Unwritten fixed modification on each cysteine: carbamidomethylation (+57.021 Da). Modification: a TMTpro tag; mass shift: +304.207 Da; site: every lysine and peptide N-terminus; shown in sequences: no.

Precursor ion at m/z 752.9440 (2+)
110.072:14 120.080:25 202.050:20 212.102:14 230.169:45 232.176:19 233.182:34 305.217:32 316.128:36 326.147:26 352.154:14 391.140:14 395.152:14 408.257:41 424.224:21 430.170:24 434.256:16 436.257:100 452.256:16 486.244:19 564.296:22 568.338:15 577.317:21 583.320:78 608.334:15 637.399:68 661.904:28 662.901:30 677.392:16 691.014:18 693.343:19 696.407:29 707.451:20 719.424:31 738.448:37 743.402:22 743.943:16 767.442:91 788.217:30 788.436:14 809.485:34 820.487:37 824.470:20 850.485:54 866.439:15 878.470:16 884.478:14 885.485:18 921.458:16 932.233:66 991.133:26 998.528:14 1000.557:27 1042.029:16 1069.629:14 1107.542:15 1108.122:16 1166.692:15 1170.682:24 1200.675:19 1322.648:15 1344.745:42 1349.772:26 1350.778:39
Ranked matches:
#1 MFLATWK (0.95)
Modifications: only the fixed ones
Elemental formula: C60[13C]14H115N11[15N]4O15S
Precursor mass error: -2.3 ppm
Protein match: AP-1 complex subunit beta-1 (AP1B1, Q10567)
Protein positions: 845-851
Protein's organism: Homo sapiens
Measured neutral mass: 1503.873 Da
Cleavage: one end was not made by the enzyme
Order not fixed by the main ion series: W6-K7
Ion assignments: 120.080 [imm F], 305.217 [tag ion], 408.257 [a1], 436.257 [b1], 583.320 [b2], 637.399 [y2], 696.407 [b3], 738.448 [y3], 743.943 [parent-H2O++], 767.442 [b4], 809.485 [y4], 850.485 [b5-H2O], 1069.629 [y6]

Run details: Derived from Homo sapiens. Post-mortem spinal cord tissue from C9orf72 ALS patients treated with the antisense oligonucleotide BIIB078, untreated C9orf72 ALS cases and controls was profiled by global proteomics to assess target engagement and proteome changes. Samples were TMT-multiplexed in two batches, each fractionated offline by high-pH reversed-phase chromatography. Recorded for this sample: run type: fraction series; material: spinal cord tissue; extract: high-pH reversed-phase peptide fraction; fraction: 54. Digested with trypsin. Data were collected with HCD fragmentation on Orbitrap Astral.